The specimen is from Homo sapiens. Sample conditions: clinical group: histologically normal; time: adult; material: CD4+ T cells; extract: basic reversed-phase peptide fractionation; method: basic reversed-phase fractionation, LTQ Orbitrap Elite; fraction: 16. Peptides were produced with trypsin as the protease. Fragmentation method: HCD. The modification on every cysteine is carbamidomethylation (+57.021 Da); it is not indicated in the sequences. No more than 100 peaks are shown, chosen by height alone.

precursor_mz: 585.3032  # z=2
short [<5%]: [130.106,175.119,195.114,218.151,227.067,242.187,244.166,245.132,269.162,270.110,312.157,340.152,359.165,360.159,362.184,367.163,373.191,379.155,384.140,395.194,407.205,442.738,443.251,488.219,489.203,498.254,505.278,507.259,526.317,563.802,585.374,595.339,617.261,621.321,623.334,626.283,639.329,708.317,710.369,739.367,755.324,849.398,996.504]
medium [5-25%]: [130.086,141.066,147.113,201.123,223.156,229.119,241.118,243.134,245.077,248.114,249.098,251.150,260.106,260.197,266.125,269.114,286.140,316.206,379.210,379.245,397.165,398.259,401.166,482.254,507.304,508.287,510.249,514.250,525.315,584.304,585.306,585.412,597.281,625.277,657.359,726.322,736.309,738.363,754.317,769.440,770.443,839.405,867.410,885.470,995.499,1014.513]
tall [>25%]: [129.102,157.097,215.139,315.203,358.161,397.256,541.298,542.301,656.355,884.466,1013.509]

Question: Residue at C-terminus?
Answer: Lysine, i.e. K.

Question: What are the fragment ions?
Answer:
129.102: a1
884.466: y7
397.256: y3
656.355: y5
157.097: b1
358.161: internal EDI
1013.509: y8
397.165: internal MQH
769.440: y6
251.150: internal HL
147.113: y1
401.166: b3
585.306: precursor^2+
885.470: y7 M+1
510.249: internal IMQH
508.287: y4-NH3
657.359: y5 M+1
525.315: y4
260.197: y2
1014.513: y8 M+1
201.123: internal DI-CO
507.304: y4-H2O
245.077: internal ED
223.156: internal HL-CO
286.140: b2
995.499: y8-H2O
266.125: internal QH
130.086: y1-NH3
379.210: internal QHL
770.443: y6 M+1
229.119: internal DI
260.106: internal MQ
398.259: y3 M+1
379.245: y3-H2O
514.250: b4
360.159: internal DIM
498.254: y8-H2O^2+
488.219: internal DIMQ
340.152: internal EDI-H2O
442.738: y7^2+
489.203: internal EDIM
996.504: y8-H2O M+1
227.067: internal ED-H2O
359.165: internal EDI M+1
373.191: internal IMQ
526.317: y4 M+1
507.259: y8^2+
639.329: y5-NH3
245.132: internal IM
130.106: a1 M+1
242.187: y2-H2O

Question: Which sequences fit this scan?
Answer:
* (carb)-LEDIMQHLK 99%